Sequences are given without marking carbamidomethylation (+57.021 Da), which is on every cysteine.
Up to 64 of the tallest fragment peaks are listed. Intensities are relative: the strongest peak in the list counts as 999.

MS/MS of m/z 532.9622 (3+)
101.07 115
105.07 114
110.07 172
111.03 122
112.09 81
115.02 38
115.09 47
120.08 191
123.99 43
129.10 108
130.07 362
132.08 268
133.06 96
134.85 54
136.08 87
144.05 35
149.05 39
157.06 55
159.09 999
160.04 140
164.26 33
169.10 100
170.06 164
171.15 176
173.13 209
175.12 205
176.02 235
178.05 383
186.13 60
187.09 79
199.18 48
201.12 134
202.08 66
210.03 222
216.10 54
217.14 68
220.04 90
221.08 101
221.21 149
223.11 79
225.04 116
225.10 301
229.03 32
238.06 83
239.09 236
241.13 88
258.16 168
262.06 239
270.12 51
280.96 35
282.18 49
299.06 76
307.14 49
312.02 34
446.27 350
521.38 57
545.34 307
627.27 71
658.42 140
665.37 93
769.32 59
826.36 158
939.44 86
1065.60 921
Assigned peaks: 175.12 -> y1, 446.27 -> y4, 545.34 -> y5, 658.42 -> y6, 627.27 -> b5, 826.36 -> b7, 939.44 -> b8, 258.16 -> a2, 101.07 -> Q immonium, 112.09 -> R-NH3 immonium
Best hit: EREPDAQLLVGLTR [fairly high]
Modified residues: none
Molecular formula: C68H117N21O23
Monoisotopic mass: 1595.8631 Da
Mass error: +1.0 ppm
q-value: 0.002
Residues the ladder does not order: E1-D5, A6-Q7, G11-T13

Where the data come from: Cleaved with trypsin. The measurements were made on Orbitrap Fusion. Multiply charged fragments may be listed at their singly charged m/z, since the data were charge-deconvoluted.